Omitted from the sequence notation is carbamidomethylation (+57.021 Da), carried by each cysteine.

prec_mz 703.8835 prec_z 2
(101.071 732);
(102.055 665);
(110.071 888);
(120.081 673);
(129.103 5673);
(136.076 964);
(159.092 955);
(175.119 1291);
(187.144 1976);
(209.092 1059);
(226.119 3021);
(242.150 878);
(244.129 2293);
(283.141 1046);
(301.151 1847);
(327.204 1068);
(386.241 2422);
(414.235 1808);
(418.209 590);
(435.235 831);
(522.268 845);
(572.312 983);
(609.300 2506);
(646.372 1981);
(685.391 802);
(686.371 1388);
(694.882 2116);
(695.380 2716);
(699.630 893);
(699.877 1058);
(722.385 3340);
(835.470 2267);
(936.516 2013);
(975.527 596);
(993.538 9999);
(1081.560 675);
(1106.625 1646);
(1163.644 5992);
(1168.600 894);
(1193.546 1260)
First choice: DKGIGTIISSPYR 99%
Monoisotopic mass: 1405.7565 Da
Matched intensity: 71%
Interpreted peaks:
ion	m/z
imm Y	136.076
y1	175.119
b2-18	226.119
b2	244.129
b3-18	283.141
b3	301.151
a4	386.241
b4	414.235
y3-17	418.209
y3	435.235
y4	522.268
y5	609.300
y12^2	646.372
b7	685.391
precursor-18^2	694.882
precursor-17^2	695.380
y6	722.385
y7	835.470
y8	936.516
y9-18	975.527
y9	993.538
y10	1106.625
y11	1163.644

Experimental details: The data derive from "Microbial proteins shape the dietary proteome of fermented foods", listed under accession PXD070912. Sample conditions: material: tempeh; extract: SDS lysate, S-Trap tryptic peptides. Cleavage enzyme: trypsin. The instrument was Orbitrap Exploris 480, and the fragmentation method was HCD.